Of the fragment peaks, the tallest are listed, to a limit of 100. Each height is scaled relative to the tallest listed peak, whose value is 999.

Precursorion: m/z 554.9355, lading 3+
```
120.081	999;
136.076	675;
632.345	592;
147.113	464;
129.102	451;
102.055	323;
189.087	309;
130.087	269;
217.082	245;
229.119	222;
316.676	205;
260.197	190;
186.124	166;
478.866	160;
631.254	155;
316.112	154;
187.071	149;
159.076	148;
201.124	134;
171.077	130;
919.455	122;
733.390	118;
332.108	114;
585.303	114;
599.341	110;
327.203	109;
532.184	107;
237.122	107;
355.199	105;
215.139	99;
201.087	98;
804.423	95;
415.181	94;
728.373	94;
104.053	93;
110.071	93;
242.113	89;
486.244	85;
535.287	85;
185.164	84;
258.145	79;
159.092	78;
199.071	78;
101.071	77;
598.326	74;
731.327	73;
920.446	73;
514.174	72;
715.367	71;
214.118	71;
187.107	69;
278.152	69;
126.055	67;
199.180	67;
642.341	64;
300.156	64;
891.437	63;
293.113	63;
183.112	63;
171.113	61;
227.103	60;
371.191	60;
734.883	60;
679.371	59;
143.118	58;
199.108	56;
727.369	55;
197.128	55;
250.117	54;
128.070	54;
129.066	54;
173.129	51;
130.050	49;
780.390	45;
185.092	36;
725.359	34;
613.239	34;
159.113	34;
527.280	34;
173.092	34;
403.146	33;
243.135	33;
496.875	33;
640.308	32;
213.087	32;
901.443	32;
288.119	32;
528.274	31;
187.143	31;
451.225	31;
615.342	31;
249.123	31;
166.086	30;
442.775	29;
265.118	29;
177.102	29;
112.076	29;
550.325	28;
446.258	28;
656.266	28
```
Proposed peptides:
1) SEDAEVLDATPSGIMK, probability 99%
Precursor mass error: +1.7 ppm
Organism: Homo sapiens
Precursor neutral mass: 1661.785 Da
Stretches of unproven order: S1-E2, S12-I14
Peak assignments:
102.055: imm E
104.053: imm M
129.102: y1-18
130.087: y1-17
147.113: y1
189.087: a2
199.071: b2-18
217.082: b2
242.113: int PSG
258.145: int SGI
278.152: y2
288.119: int DAT
300.156: int AEV
316.112: int EDA
316.676: y6^2+
332.108: b3
355.199: int PSGI
403.146: b4
415.181: int DAEV
451.225: y9-18^2+
514.174: b5-18
532.184: b5
535.287: y5
613.239: b6-18
631.254: b6
632.345: y6
733.390: y7
804.423: y8
901.443: y9-18
919.455: y9

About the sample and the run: The material is from Homo sapiens. The sample: material: colorectal tissue, microdissected cells (FFPE); clinical group: cancer. Digestion: trypsin. Fragmentation = HCD.